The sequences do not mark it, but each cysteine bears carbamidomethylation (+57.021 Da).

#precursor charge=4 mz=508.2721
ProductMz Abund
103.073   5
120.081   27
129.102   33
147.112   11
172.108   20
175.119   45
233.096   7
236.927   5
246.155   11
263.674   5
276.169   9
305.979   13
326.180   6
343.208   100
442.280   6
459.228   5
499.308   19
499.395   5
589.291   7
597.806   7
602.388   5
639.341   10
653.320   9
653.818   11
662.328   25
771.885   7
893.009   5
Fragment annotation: 120.081 is imm(F) | 172.108 is y3²⁺ | 175.119 is y1 | 233.096 is a2 | 246.155 is y2 | 276.169 is int. FK | 326.180 is y3-NH3 | 343.208 is y3 | 442.280 is y4 | 589.291 is b9-H2O²⁺ | 653.320 is b10-H2O²⁺ | 653.818 is b10-NH3²⁺ | 662.328 is b10²⁺
Plausible peptides:
- EMFKDFQLRQPPAVPAR, fairly confident, 90%
Chemical formula: C92H144N26O24S
Monoisotopic mass: 2029.0568 Da
Precursor mass error: +1.3 ppm
Bond coverage: 5 of 16
Protein match: Disabled homolog 2 (DAB2, P98082)
Residues: 653-669
Organism: Homo sapiens
Neutral mass: 2029.059 Da
Order not fixed by the main ion series: E1-Q10, P11-A13

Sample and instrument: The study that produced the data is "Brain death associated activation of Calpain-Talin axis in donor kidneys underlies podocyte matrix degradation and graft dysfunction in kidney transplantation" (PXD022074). The sample material stems from Homo sapiens. Sample details: run type: fraction series; material: kidney cortex biopsy, pooled; fraction: gel slice 11. Digested with trypsin. MS instrument: Q Exactive HF.